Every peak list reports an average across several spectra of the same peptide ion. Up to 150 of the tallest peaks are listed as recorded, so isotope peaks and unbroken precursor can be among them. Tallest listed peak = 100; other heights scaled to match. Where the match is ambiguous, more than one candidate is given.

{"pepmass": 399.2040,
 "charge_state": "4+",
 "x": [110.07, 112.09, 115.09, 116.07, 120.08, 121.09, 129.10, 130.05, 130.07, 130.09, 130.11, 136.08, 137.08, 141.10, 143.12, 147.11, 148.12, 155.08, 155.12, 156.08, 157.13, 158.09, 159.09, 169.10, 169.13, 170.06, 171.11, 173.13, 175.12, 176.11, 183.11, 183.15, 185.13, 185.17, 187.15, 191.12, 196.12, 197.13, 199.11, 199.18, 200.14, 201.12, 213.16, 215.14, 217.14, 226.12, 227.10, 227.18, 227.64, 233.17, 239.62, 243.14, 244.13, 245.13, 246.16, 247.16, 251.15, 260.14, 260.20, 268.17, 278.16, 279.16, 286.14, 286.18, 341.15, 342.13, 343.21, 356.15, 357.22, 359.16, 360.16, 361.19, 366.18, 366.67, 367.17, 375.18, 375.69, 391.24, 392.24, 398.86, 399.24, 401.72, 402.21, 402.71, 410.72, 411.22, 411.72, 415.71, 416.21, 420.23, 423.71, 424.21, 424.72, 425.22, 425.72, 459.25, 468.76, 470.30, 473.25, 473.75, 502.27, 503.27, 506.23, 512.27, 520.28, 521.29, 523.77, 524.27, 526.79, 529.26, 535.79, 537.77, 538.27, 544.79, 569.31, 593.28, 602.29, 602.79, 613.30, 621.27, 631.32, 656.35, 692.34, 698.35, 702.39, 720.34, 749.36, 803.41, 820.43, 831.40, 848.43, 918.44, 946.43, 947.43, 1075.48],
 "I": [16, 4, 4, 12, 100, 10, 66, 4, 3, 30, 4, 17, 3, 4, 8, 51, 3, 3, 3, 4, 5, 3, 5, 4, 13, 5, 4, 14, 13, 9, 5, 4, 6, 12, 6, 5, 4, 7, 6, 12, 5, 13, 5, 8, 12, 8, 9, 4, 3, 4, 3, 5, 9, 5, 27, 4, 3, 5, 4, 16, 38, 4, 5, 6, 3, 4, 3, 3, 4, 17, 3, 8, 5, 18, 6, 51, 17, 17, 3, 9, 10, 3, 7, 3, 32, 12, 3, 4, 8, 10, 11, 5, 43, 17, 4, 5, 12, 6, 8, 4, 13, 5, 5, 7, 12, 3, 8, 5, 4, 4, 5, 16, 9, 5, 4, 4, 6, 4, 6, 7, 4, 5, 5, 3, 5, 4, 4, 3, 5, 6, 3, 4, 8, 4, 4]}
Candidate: KDDFSRVPEELMK
Confidence in the match: 99%
Modifications: none; Theoretical neutral mass: 1592.7868 Da; Share of listed intensity explained: 59%; Bond coverage: 10 of 12; Protein: Protein YcgL (ycgL, P0AB43); Location: 32-44; Stretches of unproven order: K1-D2, S5-R6
Fragment matches:
y1: 147.11
y2: 278.16
y3: 391.24
y3 2+: 196.12
y4: 520.28
y9 2+: 544.79
b2: 244.13
b3: 359.16
b6: 749.36
b6 2+: 375.18
b7: 848.43
b7 2+: 424.72
b8 2+: 473.25
b9 2+: 537.77
b10 2+: 602.29
y1-H2O: 129.10
y1-NH3: 130.09
y2-H2O: 260.14
y4-H2O: 502.27
y5-H2O: 631.32
y9-H2O 2+: 535.79
b2-H2O: 226.12
b2-NH3: 227.10
b3-H2O: 341.15
b3-NH3: 342.13
b6-H2O 2+: 366.18
b6-NH3 2+: 366.67
b7-NH3: 831.40
b7-H2O 2+: 415.71
b7-NH3 2+: 416.21
b9-NH3 2+: 529.26
b10-H2O 2+: 593.28
a7: 820.43
int VP-CO: 169.13
int VP: 197.13
int EL-CO: 215.14
int LM-CO: 217.14
int EL: 243.14
int LM: 245.13
int SRV: 343.21
int PEE: 356.15
int DFSR: 506.23
immonium R-NH3: 112.09
immonium F: 120.08
immonium F 13C: 121.09
y1 13C: 148.12
y2 13C: 279.16
b3 13C: 360.16
b6-NH3 2+ 13C: 367.17
b6 2+ 13C: 375.69
y3 13C: 392.24
b7 2+ 13C: 425.22
b7 2+ 13C2: 425.72
b8 2+ 13C: 473.75
y4-H2O 13C: 503.27
y4 13C: 521.29
b9 2+ 13C: 538.27
b10 2+ 13C: 602.79

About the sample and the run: The sample under study is from Escherichia coli. MS2 fragmentation method: HCD.